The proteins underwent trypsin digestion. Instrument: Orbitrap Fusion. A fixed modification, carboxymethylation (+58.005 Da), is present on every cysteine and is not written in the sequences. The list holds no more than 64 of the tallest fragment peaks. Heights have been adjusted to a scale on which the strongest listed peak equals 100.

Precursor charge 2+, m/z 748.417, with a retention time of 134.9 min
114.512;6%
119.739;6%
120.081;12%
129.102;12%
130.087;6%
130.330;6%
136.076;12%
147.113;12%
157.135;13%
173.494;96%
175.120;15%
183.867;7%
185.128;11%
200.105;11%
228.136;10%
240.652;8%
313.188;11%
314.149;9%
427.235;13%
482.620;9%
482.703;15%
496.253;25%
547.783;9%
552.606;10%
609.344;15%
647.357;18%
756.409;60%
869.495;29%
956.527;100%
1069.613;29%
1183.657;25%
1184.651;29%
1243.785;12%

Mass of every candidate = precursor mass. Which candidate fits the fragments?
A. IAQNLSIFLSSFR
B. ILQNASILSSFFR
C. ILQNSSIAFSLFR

The answer is A, IAQNLSIFLSSFR. Count the b and y ions that match: 11 for A, 4 for B and 1 for C.

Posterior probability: 99%
Peaks accounted for:
  120.081 imm. F
  157.135 a2
  175.120 y1
  185.128 b2
  200.105 internal AQ
  228.136 internal NL
  313.188 b3
  314.149 internal AQN
  427.235 b4
  496.253 y4
  609.344 y5
  647.357 y11-H2O^2
  756.409 y6
  869.495 y7
  956.527 y8
  1069.613 y9
  1183.657 y10
  1184.651 y10 13C